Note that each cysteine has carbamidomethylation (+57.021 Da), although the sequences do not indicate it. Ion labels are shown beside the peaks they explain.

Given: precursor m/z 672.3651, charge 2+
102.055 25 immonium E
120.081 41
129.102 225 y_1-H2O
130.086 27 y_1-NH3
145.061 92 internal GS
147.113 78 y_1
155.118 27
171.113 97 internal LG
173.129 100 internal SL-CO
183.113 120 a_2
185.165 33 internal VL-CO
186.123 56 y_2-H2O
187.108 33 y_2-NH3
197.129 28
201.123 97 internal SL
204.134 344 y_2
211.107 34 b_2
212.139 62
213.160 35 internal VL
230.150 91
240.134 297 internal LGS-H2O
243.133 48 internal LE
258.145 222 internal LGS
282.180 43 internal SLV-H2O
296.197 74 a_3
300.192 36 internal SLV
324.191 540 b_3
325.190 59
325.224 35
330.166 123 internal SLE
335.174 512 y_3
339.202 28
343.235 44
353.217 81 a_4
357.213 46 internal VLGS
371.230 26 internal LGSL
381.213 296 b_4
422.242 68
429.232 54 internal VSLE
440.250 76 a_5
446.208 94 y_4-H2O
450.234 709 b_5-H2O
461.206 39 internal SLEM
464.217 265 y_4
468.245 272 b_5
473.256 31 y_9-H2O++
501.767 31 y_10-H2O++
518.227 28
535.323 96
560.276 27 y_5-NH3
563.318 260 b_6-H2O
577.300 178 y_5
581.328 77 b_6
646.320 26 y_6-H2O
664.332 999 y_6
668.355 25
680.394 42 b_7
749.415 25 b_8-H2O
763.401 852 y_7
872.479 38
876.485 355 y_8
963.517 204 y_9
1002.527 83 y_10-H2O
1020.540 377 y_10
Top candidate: [Gln->pyro-Glu]-QVLGSLVSLEMGK (almost certain, 99%)
Chemical formula: C59H102N14O19S
Calculated monoisotopic mass: 1342.7166 Da
Cleavages seen: 11 of 12
Organism: Homo sapiens
Order not shown by the fragments: Q1-V2

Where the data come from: The sample under study is from Homo sapiens. Experimental condition: run type: fraction series; strain: Hep3B; material: cells; health: hepatocellular carcinoma; method: Q Exactive, data-dependent LC-MS/MS; fraction: fraction 13. Fragmentation mode: HCD.